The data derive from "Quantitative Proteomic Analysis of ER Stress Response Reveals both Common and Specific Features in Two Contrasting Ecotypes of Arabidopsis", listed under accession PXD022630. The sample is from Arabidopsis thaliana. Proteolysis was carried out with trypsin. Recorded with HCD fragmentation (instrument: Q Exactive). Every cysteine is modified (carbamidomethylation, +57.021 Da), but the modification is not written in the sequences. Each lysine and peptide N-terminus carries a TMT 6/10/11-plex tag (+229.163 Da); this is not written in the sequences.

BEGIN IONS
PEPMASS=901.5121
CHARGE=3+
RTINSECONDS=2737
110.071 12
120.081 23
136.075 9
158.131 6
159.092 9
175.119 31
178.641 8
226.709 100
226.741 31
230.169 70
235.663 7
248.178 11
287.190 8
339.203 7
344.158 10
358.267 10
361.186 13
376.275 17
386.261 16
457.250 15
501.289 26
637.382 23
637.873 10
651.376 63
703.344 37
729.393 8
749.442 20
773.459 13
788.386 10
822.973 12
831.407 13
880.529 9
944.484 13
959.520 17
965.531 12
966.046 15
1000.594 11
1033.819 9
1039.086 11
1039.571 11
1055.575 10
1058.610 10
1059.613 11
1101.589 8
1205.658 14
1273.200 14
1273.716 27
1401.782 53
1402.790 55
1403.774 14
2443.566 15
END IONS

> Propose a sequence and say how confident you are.
1. GVDSDQLKPVFVGEFPQLLR (confident)

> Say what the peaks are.
imm. F at 120.081; y(1) at 175.119; tag ion at 230.169; b(1) at 287.190; int(PQL) at 339.203; a(2) at 358.267; b(2) at 386.261; b(3) at 501.289; b(8)++ at 651.376; b(5) at 703.344; b(10)++ at 749.442; y(6) at 773.459; b(11)++ at 822.973; b(6) at 831.407; b(7) at 944.484; y(8) at 959.520; b(14)++ at 965.531; b(14)++ isotope at 966.046; y(15)++ at 1000.594; b(15)++ at 1039.086; b(15)++ isotope at 1039.571; y(9) at 1058.610; y(9) isotope at 1059.613; y(10) at 1205.658; y(12) at 1401.782; y(12) isotope at 1402.790; y(12) 2nd isotope at 1403.774

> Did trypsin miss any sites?
None.

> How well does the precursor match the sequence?
Expected m/z 901.5142; deviation -2.4 ppm.

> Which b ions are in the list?
b1, b2, b3, b5, b6, b7, b8, b10, b11, b14 and b15.